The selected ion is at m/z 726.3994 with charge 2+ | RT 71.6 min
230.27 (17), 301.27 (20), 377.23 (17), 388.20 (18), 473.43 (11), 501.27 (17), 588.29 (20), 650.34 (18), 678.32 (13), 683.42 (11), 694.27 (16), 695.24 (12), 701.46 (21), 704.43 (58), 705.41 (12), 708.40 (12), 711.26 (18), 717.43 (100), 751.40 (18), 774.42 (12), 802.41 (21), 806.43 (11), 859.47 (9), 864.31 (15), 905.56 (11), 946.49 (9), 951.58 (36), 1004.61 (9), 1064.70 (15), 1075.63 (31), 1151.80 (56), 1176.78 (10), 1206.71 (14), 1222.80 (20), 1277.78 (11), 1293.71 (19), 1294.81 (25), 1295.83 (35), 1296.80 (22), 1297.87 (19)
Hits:
* (+229.16)-ASLSLTGSETTR 0.99
Theoretical neutral mass: 1450.7830 Da; Intensity explained: 58%; From protein: Sulfurtransferase (PAPYR_10709, A0ABQ8U5C7); Position in protein: 68-79; Protein's organism: Paratrimastix pyriformis; Observed mass: 1450.784 Da
Matched peaks:
| m/z | ion |
|---|---|
| 717.43 | precursor-18^2 |
| 1151.80 | y11 |
| 951.58 | y9 |
| 1075.63 | b9 |
| 701.46 | b5 |
| 802.41 | b6 |
| 588.29 | b4 |
| 301.27 | b1 |
| 388.20 | b2 |
| 751.40 | y7 |
| 650.34 | y6 |
| 501.27 | b3 |
| 377.23 | y3 |
| 864.31 | y8 |
| 1064.70 | y10 |
| 683.42 | b5-18 |
| 1277.78 | b11 |
| 473.43 | a3 |
| 1176.78 | b10 |
| 859.47 | b7 |
| 946.49 | b8 |

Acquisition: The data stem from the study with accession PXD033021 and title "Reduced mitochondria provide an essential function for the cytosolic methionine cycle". The sample analysed here came from Paratrimastix pyriformis. Sample details: material: cells; tmt channels: differential centrifugation subcellular fractions (LOPIT). The enzyme used for digestion was trypsin. The measurements used Orbitrap Fusion as the mass spectrometer and CID for fragmentation. MS2 resolution: low (0.5 m/z tolerance).